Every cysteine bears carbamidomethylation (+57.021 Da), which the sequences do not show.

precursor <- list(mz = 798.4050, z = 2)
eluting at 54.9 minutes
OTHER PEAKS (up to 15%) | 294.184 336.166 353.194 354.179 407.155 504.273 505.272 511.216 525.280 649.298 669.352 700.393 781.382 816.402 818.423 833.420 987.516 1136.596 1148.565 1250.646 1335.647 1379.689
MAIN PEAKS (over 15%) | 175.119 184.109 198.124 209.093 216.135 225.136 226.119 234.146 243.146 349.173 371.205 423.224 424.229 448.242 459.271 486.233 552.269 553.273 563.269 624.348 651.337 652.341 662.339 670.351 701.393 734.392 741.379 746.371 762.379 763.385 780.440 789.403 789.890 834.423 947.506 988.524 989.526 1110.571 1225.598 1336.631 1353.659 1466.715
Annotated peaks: y2-H2O 216.135, b2-H2O 225.136, b2-NH3 226.119, y2 234.146, b2 243.146, y3 349.173, b3-H2O 353.194, b3-NH3 354.179, b3 371.205, int QDY 407.155, y4 448.242, b4 486.233, y5 563.269, b5 649.298, y6 662.339, y13^2 741.379, b6 762.379, y7 763.385, p-H2O^2 789.403, p-NH3^2 789.890, b7 833.420, y8 834.423, y9 947.506, y10 1110.571, b10 1148.565, y11 1225.598, y12-H2O 1335.647, y12-NH3 1336.631, y12 1353.659
Possible identities:
#1 NKQDYLATVDVDSK	0.90
Chemical formula: C68H110N18O26; Calculated monoisotopic mass: 1594.7839 Da; Intensity explained: 52%; Bond coverage: 12 of 13; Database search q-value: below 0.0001

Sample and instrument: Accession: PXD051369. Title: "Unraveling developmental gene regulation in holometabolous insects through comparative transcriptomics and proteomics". The sample analysed here came from Bombyx mori. Recorded for this sample: material: whole animal; time: pupa, day 3 post-pupation; stage: pupa. Protein digestion was performed with trypsin. Tandem mass spectra were obtained on Orbitrap Exploris 480 by means of HCD fragmentation.